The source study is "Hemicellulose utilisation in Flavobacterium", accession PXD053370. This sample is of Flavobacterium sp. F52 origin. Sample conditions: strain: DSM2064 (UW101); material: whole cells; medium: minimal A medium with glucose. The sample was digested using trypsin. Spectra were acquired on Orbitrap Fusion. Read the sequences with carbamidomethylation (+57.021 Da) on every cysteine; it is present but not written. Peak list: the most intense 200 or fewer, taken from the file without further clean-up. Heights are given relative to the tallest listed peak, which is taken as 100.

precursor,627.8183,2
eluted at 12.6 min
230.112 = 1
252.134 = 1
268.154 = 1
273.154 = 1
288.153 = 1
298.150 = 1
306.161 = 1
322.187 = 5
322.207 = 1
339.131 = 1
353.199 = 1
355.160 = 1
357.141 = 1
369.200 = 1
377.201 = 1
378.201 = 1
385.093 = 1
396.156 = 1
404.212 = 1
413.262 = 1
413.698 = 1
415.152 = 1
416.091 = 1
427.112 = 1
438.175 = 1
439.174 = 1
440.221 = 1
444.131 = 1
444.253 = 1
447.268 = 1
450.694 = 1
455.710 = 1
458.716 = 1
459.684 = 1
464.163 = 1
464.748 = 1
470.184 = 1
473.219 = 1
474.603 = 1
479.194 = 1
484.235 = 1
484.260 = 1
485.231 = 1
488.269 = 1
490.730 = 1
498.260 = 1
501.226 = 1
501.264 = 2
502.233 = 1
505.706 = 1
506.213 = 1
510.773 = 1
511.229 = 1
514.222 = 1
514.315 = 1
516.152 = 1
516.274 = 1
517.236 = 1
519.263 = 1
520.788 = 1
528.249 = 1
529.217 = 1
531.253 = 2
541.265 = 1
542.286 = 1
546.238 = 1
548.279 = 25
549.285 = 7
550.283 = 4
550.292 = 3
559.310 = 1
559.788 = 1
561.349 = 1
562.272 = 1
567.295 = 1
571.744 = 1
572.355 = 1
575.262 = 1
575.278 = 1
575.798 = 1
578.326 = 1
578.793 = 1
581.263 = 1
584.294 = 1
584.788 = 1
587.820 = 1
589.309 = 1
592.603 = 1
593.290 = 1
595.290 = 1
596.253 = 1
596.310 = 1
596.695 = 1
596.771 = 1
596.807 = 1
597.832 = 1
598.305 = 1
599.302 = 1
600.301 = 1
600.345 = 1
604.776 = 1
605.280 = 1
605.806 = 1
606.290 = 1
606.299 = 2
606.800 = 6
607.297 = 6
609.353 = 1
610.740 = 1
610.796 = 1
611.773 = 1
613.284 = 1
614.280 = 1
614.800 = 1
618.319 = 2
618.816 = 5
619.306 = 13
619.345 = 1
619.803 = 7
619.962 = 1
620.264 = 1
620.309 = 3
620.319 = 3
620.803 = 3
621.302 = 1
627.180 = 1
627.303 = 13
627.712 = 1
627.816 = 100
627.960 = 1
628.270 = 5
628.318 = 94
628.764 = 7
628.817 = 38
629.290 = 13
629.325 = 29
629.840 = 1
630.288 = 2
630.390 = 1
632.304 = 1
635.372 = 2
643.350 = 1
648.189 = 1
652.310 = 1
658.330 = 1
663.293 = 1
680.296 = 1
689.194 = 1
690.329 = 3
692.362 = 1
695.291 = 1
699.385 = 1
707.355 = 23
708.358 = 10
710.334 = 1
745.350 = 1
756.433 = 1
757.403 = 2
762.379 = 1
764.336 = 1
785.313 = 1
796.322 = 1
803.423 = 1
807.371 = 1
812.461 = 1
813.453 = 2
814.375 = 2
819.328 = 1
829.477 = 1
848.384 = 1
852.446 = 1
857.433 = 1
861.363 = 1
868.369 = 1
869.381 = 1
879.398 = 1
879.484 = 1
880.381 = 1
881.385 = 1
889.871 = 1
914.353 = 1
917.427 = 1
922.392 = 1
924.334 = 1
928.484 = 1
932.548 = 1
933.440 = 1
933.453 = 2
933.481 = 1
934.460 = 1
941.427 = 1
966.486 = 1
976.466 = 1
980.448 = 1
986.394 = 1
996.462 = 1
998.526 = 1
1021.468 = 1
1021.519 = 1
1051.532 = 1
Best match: RLHGQDPEFR
Confidence in the match: 85%
Close rivals: none found
Elemental formula: C54H83N19O16
Theoretical neutral mass: 1253.6265 Da
Mass error: -3.6 ppm
Explained intensity: 60%
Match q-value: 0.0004
Identified fragments: 322.187 [y2+], 548.279 [y4+], 848.384 [y7+], 707.355 [b6+], 933.453 [b8+], 531.253 [y4-NH3+], 288.153 [b5-NH3++], 690.329 [b6-NH3+], 458.716 [b8-NH3++], 618.816 [precursor-H2O++], 619.306 [precursor-NH3++], 627.816 [precursor++], 438.175 [internal HGQD], 470.184 [internal QDPE], 549.285 [y4+ M+1], 550.292 [y4+ M+2], 619.803 [precursor-NH3++ M+1], 620.309 [precursor-NH3++ M+2], 628.318 [precursor++ M+1], 628.817 [precursor++ M+2], 708.358 [b6+ M+1], 934.460 [b8+ M+1]